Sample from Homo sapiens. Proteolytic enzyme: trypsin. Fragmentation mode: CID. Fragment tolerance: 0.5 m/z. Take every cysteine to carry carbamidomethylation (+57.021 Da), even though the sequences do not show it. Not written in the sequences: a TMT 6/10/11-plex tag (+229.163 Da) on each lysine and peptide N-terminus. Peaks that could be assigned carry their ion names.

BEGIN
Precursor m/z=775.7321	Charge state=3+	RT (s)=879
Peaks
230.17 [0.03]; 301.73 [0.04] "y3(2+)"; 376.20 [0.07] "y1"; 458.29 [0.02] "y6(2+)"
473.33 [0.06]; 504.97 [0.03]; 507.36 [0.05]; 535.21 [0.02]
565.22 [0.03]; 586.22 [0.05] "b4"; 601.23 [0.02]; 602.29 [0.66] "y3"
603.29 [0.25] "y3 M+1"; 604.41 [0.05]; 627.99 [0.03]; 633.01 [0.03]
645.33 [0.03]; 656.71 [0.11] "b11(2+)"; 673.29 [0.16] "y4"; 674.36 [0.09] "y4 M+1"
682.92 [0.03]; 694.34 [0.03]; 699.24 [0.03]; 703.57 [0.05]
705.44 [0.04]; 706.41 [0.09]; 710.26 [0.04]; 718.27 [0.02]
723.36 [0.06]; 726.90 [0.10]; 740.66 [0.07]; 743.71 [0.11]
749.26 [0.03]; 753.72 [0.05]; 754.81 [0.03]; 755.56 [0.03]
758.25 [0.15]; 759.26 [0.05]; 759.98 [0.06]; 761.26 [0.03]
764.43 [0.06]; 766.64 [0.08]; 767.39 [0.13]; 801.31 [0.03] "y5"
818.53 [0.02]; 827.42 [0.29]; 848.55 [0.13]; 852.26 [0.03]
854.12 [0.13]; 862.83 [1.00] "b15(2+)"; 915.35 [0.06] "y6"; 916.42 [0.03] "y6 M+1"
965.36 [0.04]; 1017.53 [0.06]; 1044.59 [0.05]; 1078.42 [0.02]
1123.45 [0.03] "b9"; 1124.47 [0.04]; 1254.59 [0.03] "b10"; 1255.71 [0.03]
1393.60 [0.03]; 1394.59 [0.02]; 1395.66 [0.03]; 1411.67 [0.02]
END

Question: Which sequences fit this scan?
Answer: {"GALDTTDGYMGVNQAPEK": 0.99}

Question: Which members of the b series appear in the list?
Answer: b4, b9, b10, b11 and b15.